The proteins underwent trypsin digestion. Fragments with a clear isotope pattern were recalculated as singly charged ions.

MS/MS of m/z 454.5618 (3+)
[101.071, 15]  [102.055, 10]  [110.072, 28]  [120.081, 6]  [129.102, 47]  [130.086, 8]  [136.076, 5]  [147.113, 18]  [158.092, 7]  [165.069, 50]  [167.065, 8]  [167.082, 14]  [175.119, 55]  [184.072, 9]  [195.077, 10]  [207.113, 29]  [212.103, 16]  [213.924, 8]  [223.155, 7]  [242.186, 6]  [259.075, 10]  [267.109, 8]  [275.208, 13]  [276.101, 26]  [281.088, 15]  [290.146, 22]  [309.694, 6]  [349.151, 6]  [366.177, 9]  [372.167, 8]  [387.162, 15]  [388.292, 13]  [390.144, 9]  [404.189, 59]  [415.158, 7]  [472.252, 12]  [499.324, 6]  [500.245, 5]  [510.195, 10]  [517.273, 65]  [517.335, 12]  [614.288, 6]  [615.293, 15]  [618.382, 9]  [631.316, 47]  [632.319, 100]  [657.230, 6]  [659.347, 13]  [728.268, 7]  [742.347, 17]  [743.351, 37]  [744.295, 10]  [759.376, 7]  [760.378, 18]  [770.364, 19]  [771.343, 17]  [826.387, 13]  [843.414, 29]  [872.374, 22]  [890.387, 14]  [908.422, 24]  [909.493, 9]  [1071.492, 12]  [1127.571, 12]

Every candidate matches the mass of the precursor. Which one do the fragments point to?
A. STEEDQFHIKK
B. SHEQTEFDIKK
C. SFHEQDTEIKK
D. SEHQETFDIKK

Selected: C, SFHEQDTEIKK. Matched b and y ions: 3 for A, 3 for B, 9 for C and 3 for D.

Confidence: high, 99%
Labelled peaks:
- 101.071: Q immonium
- 102.055: E immonium
- 110.072: H immonium
- 120.081: F immonium
- 129.102: y1-H2O
- 130.086: y1-NH3
- 147.113: y1
- 207.113: a2
- 275.208: y2
- 309.694: y5++
- 372.167: b3
- 388.292: y3
- 499.324: y4-H2O
- 517.335: y4
- 618.382: y5
- 744.295: b6
- 1127.571: y9